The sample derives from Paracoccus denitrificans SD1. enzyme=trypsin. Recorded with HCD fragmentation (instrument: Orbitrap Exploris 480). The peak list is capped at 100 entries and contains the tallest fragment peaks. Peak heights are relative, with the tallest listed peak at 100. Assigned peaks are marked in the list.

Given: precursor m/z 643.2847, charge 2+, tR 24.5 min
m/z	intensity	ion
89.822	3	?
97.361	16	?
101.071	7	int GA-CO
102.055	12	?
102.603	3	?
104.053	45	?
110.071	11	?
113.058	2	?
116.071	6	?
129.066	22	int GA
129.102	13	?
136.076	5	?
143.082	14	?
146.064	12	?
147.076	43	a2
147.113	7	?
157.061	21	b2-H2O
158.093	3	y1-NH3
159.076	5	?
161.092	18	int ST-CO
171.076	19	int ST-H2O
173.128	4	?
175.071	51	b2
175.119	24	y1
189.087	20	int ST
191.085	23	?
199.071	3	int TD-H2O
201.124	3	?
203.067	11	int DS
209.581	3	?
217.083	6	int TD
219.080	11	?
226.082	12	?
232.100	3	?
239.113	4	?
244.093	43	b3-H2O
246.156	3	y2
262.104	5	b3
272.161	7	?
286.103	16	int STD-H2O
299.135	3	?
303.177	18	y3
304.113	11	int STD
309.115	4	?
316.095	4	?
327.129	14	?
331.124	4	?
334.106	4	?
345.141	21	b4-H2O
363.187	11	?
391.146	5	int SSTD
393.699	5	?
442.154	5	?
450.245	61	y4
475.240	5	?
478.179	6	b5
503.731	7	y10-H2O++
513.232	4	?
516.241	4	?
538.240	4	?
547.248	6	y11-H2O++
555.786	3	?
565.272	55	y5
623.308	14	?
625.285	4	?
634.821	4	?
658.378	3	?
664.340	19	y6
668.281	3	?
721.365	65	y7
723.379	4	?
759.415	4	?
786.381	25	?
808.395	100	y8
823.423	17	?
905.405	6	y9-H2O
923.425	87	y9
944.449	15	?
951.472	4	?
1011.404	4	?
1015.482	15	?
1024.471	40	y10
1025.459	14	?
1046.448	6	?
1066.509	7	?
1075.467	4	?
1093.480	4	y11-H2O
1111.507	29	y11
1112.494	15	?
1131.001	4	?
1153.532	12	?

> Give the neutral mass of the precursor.
Result 1284.555 Da; calc: (m/z − 1.00728) × 2.

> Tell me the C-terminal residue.
Arginine [R].

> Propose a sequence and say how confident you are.
#1 SSSTDSGVDFGAR, firm, 99%

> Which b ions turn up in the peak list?
b2, b3 and b5.

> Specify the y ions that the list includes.
y1, y2, y3, y4, y5, y6, y7, y8, y9, y10 and y11.

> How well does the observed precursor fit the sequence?
Error in ppm: -2.6 (calculated m/z 643.2864).